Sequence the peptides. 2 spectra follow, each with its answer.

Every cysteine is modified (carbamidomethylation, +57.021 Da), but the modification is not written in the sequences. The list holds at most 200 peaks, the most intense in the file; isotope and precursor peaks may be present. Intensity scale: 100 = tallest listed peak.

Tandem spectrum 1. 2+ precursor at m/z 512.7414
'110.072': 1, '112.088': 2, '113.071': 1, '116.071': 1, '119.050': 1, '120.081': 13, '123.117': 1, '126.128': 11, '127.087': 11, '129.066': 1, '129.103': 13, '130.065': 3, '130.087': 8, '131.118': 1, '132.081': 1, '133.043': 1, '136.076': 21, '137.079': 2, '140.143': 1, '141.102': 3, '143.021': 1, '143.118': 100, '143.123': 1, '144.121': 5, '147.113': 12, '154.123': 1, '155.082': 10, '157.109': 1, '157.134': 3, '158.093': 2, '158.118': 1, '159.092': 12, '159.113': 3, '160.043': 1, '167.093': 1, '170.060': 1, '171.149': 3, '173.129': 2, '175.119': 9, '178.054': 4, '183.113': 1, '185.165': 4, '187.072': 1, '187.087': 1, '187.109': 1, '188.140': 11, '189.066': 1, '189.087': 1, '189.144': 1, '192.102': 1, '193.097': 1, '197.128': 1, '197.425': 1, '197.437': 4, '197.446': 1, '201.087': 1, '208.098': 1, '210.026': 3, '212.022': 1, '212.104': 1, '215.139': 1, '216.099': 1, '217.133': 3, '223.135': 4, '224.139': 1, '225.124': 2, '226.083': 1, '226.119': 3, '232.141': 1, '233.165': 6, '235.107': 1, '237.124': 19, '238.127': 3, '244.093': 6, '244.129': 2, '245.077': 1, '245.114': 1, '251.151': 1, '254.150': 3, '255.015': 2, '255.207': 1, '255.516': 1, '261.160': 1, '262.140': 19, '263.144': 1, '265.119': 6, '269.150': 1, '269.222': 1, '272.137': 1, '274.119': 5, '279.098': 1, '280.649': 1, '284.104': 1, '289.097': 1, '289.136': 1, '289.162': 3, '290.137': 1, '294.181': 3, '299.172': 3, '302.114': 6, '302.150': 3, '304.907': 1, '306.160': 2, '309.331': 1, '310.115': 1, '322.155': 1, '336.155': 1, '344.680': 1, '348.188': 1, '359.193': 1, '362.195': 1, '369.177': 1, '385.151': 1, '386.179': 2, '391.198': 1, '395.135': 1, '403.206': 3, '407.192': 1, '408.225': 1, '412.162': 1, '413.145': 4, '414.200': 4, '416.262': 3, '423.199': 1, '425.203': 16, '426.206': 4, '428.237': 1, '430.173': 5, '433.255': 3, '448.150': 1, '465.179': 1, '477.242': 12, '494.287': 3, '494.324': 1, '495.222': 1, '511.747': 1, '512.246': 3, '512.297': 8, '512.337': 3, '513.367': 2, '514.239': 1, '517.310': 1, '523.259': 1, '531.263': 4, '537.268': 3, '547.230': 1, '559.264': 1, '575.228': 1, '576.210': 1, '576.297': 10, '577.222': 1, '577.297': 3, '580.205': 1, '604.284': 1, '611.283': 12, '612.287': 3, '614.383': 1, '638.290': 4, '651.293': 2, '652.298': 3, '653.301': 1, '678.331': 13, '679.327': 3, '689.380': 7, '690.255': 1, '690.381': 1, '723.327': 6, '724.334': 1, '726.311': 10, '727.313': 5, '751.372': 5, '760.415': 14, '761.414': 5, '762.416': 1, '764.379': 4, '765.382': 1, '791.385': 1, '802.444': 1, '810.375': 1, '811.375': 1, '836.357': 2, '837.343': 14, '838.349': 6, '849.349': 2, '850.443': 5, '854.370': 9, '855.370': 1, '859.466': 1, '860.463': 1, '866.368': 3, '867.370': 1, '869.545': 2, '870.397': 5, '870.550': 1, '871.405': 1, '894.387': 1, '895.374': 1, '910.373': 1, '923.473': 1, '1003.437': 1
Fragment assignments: 129.103 is y_1-H2O | 120.081 is imm(F) | 147.113 is y_1 | 127.087 is a_2 | 155.082 is b_2 | 130.087 is y_1-NH3 | 723.327 is y_6 | 870.397 is y_7 | 294.181 is y_2 | 302.150 is b_3 | 537.268 is y_4 | 652.298 is y_5 | 408.225 is y_3 | 653.301 is y_5 isotope | 871.405 is y_7 isotope | 391.198 is y_3-NH3 | 724.334 is y_6 isotope
Call: GPFADENFK
Confidence in the match: 90%
Modifications: none | Matched intensity: 13% | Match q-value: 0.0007 | Taxon: Homo sapiens | Residues whose order the peaks leave open: G1-P2

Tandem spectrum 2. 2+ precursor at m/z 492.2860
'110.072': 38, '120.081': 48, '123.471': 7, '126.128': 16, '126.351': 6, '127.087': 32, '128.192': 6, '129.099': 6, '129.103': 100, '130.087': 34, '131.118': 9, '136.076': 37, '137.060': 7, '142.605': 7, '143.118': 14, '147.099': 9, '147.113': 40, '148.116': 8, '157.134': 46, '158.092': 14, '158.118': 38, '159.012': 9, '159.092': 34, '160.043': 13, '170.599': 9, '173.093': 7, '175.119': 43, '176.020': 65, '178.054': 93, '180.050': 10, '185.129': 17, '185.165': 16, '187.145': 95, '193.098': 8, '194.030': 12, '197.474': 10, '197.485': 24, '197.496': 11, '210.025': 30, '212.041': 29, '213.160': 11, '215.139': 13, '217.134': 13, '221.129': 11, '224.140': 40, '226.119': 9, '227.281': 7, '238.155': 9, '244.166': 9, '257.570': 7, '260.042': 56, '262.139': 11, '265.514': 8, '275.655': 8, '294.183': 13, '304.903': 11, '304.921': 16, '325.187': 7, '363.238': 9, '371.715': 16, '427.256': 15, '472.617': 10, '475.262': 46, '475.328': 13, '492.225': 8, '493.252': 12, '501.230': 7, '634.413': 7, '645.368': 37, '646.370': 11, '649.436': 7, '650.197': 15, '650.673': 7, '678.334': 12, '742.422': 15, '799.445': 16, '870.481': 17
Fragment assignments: 157.134 is a_2 | 475.262 is y_5 | 175.119 is y_1 | 224.140 is b_3-H2O | 645.368 is y_7 | 870.481 is y_10 | 185.129 is b_2 | 799.445 is y_9 | 371.715 is y_8(2+) | 742.422 is y_8 | 158.092 is y_1-NH3 | 646.370 is y_7 isotope
Call: IAGPGLGSGVR
Confidence in the match: 95%
Modifications: none | Matched intensity: 20% | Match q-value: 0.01 | Taxon: Homo sapiens | Residues whose order the peaks leave open: G5-L6, G7-V10

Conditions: Sample from Homo sapiens. The study tests an anti-inflammatory peptide (PTD-p65) targeting NF-κB p65 signalling as a therapy for osteoarthritis. TNFα-stimulated SW1353 chondrosarcoma chondrocytes were pretreated with the peptide, and their secreted proteins after 6 h of treatment were profiled by label-free LC-MS/MS. Sample conditions: strain: SW1353. Enzymatic digestion was performed using trypsin. Spectra were acquired on Q Exactive HF.